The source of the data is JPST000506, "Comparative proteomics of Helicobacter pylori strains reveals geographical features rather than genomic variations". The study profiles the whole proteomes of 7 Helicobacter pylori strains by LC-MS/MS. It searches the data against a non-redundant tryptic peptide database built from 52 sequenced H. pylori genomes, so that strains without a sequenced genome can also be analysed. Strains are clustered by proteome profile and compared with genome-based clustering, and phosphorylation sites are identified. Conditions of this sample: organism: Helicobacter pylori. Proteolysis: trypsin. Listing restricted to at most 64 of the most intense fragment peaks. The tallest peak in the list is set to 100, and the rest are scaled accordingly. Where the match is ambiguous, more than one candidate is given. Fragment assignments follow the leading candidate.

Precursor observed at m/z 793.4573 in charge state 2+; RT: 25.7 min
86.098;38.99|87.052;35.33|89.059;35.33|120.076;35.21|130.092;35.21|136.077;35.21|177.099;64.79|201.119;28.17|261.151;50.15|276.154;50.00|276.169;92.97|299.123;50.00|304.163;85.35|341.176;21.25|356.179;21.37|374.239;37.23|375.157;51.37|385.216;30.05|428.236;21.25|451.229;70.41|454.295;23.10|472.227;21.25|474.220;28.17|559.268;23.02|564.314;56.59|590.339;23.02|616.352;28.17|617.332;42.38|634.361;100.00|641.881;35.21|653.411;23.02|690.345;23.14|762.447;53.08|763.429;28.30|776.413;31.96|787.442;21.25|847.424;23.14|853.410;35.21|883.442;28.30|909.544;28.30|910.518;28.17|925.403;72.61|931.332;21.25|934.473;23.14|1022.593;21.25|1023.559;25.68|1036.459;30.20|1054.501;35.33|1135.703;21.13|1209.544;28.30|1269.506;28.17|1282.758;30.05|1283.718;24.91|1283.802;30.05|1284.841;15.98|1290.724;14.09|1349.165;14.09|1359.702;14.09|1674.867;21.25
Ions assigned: y3 +NLK (374.239) | y5 +PY (634.361) | y6 +K (762.447) | y8 +LF (1022.593) | y9 +L (1135.703) | y10 +F (1282.758) | y10++ (641.881) | b2 +(cam)-FV (304.163) | b3 +F (451.229) | b4 +L (564.314) | y5-NH3 (617.332) | a2 (276.169) | immonium L/I (86.098) | immonium Y (136.077)
Ranking: {"(cam)-FVFLLFKPYNLK": 0.70}